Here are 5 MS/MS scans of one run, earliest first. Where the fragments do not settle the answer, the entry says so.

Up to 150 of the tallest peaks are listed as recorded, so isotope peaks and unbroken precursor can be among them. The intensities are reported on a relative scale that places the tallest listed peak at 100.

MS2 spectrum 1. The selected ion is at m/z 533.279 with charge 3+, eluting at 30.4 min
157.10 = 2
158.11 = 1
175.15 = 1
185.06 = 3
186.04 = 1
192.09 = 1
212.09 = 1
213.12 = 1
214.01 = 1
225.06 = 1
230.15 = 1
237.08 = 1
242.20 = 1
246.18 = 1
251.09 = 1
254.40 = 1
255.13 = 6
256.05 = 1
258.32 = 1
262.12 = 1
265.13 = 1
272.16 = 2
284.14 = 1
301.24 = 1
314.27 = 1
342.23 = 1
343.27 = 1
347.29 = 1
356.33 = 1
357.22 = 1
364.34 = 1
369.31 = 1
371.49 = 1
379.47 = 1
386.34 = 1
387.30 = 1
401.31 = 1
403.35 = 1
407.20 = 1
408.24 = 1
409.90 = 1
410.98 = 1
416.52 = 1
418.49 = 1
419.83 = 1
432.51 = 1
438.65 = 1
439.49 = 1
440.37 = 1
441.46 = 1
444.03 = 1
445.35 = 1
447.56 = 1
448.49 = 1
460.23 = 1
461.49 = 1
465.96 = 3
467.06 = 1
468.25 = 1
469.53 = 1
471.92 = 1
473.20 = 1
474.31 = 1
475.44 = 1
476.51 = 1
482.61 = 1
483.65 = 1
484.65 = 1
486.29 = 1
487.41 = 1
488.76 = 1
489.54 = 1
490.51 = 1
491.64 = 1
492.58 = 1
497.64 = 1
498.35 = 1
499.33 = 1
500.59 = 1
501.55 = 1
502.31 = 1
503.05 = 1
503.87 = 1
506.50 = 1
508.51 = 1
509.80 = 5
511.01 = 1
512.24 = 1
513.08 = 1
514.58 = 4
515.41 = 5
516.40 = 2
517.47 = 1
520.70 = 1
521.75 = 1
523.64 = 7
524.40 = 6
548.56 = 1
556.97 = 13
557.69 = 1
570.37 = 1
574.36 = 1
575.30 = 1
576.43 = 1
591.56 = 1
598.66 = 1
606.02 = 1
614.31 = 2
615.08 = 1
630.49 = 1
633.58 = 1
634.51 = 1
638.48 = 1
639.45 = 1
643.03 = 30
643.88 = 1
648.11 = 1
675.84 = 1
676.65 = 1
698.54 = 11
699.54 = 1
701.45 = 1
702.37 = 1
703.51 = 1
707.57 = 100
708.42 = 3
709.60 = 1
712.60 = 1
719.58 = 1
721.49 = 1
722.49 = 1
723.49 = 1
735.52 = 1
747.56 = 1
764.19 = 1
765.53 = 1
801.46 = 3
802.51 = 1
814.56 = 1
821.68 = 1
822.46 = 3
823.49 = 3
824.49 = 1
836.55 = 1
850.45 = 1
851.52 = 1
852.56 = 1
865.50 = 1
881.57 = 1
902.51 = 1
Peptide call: ALQ(+0.98)GDPEQQDVIRK (85%)
Matched peaks:
157.10  a2
185.06  b2
509.80  y13+++
515.41  y4
516.40  y4 isotope
556.97  y9++
643.03  y11++
698.54  y12-H2O++
707.57  y12++
822.46  b8-H2O

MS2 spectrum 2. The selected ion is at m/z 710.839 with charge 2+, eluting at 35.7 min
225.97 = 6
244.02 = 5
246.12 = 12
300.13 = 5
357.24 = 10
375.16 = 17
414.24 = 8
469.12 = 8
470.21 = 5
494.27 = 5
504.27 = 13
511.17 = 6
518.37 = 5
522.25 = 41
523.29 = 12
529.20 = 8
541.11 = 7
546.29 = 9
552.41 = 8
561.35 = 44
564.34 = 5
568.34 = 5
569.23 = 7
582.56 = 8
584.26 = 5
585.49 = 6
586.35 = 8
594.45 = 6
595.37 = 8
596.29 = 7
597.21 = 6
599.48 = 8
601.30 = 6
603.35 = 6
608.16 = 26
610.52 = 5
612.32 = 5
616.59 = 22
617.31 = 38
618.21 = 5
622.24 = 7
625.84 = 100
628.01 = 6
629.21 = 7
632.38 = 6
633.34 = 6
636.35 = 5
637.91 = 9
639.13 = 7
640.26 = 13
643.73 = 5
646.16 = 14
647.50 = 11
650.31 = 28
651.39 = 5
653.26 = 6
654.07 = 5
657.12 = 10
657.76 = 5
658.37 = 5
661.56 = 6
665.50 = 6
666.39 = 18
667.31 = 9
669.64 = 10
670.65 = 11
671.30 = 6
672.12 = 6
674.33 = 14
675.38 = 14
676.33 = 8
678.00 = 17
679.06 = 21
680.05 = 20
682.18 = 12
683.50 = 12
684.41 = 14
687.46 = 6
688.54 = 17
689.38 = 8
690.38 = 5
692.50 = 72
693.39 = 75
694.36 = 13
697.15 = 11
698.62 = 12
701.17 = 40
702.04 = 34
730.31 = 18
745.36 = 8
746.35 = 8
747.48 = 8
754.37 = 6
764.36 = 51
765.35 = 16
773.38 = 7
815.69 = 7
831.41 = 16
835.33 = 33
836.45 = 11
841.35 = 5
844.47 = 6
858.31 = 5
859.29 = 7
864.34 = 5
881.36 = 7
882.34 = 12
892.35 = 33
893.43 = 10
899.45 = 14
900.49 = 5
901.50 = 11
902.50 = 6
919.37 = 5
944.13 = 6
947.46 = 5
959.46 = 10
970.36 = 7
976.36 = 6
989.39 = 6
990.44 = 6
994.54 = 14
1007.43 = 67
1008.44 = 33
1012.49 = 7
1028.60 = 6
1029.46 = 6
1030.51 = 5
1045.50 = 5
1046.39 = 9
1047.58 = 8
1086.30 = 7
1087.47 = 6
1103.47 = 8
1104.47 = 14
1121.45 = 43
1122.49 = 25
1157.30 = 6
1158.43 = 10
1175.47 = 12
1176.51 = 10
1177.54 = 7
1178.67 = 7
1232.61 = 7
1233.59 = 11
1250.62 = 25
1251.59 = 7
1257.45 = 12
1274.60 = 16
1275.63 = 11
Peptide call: AVENN(+0.98)GANQFEVK (98%)
Matched peaks:
246.12  y2
300.13  b3
375.16  y3
414.24  b4
504.27  y4-H2O or y9++
511.17  b5-H2O
522.25  y4
523.29  y4 isotope
529.20  b5
561.35  y10++
569.23  b6-NH3
625.84  y11++
632.38  y5-H2O
640.26  b7-NH3
650.31  y5
651.39  y5 isotope
675.38  y12++
746.35  y6-H2O
764.36  y6
765.35  y6 isotope
835.33  y7
836.45  y7 isotope
881.36  b9-H2O
882.34  b9-NH3
892.35  y8
893.43  y8 isotope
899.45  b9
900.49  b9 isotope
989.39  y9-H2O
1007.43  y9
1008.44  y9 isotope
1046.39  b10
1103.47  y10-H2O
1104.47  y10-NH3
1121.45  y10
1122.49  y10 isotope
1158.43  b11-NH3
1175.47  b11
1176.51  b11 isotope
1232.61  y11-H2O
1250.62  y11
1251.59  y11 isotope
1257.45  b12-NH3
1274.60  b12
1275.63  b12 isotope

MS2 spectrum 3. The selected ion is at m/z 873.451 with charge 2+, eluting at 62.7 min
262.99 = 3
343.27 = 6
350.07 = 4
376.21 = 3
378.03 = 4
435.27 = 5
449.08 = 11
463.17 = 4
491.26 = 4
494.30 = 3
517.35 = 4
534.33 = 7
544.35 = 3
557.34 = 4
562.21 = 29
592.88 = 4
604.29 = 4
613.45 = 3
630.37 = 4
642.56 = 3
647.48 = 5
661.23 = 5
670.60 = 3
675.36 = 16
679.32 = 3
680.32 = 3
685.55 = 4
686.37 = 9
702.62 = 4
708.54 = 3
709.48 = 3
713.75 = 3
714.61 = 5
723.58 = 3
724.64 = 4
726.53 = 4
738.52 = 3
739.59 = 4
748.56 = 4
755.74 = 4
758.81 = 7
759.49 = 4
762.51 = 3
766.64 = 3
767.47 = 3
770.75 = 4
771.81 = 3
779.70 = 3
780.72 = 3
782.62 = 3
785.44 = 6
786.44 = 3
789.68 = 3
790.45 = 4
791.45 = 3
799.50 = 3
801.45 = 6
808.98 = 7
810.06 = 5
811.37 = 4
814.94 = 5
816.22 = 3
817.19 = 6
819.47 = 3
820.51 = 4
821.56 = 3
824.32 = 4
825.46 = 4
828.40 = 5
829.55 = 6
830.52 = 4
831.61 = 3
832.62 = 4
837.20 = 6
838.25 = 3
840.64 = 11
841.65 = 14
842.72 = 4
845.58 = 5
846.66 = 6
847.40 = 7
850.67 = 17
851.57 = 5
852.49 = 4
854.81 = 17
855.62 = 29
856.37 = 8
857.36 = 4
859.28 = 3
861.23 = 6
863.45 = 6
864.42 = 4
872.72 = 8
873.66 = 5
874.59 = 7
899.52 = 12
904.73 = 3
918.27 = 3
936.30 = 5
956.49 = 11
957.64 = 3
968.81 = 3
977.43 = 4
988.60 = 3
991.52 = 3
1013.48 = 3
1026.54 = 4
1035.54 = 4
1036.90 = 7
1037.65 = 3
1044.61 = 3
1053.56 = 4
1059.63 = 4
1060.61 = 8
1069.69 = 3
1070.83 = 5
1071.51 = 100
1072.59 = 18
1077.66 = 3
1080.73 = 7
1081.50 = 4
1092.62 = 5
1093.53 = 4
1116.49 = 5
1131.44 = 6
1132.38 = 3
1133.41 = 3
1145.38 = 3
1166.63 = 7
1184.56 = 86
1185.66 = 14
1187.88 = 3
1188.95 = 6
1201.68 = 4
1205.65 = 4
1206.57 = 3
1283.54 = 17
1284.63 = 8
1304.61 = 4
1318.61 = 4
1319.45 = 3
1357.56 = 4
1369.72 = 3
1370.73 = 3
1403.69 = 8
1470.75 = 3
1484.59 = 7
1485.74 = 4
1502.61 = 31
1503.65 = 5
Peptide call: IADYVIN(+0.98)GNVEDVVPK (99%)
Matched peaks:
343.27  y3
463.17  b4
544.35  b5-H2O
557.34  y5
562.21  b5
675.36  b6
686.37  y6
785.44  y7
786.44  y7 isotope
790.45  b7
847.40  b8
899.52  y8
956.49  y9
957.64  y9 isotope
1053.56  y10-H2O
1060.61  b10
1071.51  y10
1072.59  y10 isotope
1166.63  y11-H2O
1184.56  y11
1185.66  y11 isotope
1283.54  y12
1284.63  y12 isotope
1304.61  b12
1403.69  b13
1502.61  b14
1503.65  b14 isotope

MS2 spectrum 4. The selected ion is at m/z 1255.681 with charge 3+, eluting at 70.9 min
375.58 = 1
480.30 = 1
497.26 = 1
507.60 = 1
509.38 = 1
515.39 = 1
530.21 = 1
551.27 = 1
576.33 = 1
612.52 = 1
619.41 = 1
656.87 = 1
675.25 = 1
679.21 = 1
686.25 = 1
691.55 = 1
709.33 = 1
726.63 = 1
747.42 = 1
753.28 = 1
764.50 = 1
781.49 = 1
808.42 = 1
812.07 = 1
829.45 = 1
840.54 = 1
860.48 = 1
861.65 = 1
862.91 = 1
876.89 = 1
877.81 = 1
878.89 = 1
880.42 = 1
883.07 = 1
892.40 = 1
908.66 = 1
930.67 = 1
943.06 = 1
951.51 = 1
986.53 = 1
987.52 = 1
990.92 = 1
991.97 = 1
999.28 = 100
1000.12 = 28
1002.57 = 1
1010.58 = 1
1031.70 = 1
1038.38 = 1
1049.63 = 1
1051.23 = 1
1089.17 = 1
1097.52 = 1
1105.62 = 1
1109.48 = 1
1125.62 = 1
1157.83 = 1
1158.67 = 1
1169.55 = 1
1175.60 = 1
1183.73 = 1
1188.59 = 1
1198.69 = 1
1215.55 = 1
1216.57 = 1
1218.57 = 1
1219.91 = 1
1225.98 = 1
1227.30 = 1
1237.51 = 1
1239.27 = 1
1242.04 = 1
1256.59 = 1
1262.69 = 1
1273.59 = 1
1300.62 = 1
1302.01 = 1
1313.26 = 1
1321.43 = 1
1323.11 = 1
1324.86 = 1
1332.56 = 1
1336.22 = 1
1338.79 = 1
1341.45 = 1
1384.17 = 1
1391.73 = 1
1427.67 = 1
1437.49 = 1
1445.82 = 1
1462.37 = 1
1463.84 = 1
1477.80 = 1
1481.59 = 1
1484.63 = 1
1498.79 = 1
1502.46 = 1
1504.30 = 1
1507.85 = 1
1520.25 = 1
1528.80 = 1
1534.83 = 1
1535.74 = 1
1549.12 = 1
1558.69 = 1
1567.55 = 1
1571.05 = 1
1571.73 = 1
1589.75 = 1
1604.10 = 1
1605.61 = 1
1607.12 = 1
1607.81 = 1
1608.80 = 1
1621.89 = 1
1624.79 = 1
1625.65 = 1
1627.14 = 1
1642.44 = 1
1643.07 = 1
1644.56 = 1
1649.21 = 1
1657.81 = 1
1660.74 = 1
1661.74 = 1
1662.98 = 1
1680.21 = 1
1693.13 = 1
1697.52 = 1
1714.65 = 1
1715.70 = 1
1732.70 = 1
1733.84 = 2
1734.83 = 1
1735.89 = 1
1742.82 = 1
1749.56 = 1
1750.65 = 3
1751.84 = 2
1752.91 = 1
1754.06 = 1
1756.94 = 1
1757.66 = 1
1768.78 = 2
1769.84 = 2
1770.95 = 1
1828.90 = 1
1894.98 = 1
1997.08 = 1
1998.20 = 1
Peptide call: M(+15.99)RALFSGEPSMTLKVVPFLLLGAEYGHLITIWR as its M+3 isotope (45%); or MRALFSGEPSM(+15.99)TLKVVPFLLLGAEYGHLITIWR as its M+3 isotope (15%)
These differ only in where the modification sits.
Matched peaks, taking the likeliest candidate: none made

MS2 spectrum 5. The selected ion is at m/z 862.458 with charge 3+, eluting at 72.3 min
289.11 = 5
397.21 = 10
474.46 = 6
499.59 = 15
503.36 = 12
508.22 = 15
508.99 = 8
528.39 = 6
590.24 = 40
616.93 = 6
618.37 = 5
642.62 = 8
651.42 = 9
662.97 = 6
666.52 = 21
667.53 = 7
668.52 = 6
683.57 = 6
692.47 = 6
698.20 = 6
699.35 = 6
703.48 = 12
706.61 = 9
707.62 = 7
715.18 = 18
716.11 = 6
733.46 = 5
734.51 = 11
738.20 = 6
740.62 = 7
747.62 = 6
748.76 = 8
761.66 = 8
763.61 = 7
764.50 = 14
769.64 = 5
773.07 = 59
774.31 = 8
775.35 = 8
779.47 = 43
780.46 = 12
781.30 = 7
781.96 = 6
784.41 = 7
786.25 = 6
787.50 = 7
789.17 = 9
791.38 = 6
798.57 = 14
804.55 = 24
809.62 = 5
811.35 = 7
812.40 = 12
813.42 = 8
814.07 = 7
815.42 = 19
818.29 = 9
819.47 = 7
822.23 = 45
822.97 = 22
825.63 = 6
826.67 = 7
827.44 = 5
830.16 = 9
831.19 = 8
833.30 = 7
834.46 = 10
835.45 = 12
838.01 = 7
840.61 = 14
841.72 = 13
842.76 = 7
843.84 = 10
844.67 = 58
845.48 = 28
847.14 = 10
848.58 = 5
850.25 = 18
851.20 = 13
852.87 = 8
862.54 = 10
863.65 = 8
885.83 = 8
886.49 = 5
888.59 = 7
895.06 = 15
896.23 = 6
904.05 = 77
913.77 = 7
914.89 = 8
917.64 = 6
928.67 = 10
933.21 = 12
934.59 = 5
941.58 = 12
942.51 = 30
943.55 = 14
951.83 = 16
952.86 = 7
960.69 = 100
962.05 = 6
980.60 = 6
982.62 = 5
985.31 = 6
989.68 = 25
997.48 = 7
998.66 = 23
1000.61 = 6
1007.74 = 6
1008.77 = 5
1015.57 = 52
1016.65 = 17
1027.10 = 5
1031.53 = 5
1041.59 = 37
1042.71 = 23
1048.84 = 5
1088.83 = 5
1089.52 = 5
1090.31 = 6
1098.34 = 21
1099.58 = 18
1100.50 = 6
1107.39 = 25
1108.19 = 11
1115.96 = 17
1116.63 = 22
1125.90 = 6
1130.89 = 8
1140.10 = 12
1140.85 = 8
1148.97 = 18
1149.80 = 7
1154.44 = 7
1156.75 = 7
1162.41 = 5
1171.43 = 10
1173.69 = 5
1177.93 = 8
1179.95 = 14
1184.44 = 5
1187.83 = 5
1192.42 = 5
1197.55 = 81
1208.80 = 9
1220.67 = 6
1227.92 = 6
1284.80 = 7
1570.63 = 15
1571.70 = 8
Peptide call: LLQPTILYVDQN(+0.98)GNPNTLSTIGGR (80%); or LLQPTILYVDQNGN(+0.98)PNTLSTIGGR (15%)
These differ only in where the modification sits.
Matched peaks, taking the likeliest candidate:
289.11  y3
503.36  y5
508.22  y10++
590.24  y6
651.42  y13++
666.52  b6
667.53  b6 isotope
703.48  y7
715.18  y14++
773.07  y15++
779.47  b7
780.46  b7 isotope
804.55  y8
822.23  y16++
834.46  b15++
895.06  y17-H2O++
904.05  y17++
942.51  b8
943.55  b8 isotope
960.69  y18++
989.68  b18-H2O++
997.48  y10-H2O
998.66  b18++
1015.57  y10
1016.65  y10 isotope
1041.59  b9
1042.71  b9 isotope
1115.96  y21++
1140.10  b21-H2O++
1148.97  b21++
1156.75  b10
1179.95  y22++
1284.80  b11

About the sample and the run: Enzymatic digestion was performed using trypsin. Data were collected with CID fragmentation on LTQ Orbitrap Velos. Fragment masses are of low resolution, good to about 0.5 m/z.